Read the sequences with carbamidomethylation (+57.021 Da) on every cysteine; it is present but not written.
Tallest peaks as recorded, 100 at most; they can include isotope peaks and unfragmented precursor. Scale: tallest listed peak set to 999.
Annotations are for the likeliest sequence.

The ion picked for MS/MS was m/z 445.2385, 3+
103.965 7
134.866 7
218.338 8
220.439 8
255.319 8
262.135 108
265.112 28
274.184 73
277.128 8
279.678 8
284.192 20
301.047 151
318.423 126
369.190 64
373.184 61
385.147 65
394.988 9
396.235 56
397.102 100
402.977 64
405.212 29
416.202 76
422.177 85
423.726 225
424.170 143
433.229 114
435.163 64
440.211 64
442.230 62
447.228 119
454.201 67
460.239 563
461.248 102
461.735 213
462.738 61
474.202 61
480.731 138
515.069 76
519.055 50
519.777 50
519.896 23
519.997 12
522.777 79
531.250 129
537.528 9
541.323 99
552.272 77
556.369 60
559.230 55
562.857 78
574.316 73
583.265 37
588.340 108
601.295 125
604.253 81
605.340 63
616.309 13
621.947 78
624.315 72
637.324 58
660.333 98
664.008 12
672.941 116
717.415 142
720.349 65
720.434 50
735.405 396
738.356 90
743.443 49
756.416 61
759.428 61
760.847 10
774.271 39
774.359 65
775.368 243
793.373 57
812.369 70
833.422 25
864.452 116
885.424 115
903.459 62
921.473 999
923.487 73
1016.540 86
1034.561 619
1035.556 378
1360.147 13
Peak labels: 262.135 y2 +DK, 460.239 y4 +PT, 588.340 y5 +K, 735.405 y6 +F, 864.452 y7 +E, 921.473 y8 +G, 461.248 y8++, 1034.561 y9 +L, 574.316 y10++ +L, 442.230 y4-H2O, 423.726 y7-H2O++, 903.459 y8-H2O, 1016.540 y9-H2O, 405.212 int EFK, 447.228 int LGEF, 1035.556 y9 iso1
Rank 1: GELLGEFKPTDK, probability 99%
Modifications: none | Theoretical neutral mass: 1332.6925 Da | Error: +0.9 ppm | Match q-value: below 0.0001 | Protein match: Topoisomerase-4 subunit A (SAMN05444388_105220, A0A1M5P390) | Protein's organism: Flavobacterium johnsoniae | Order taken from the database: G1-E2, P9-T10, D11-K12

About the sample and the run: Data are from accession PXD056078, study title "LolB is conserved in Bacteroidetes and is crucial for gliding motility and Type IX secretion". Sample organism: Flavobacterium johnsoniae. Protease for the digest: trypsin. The instrument was timsTOF Pro.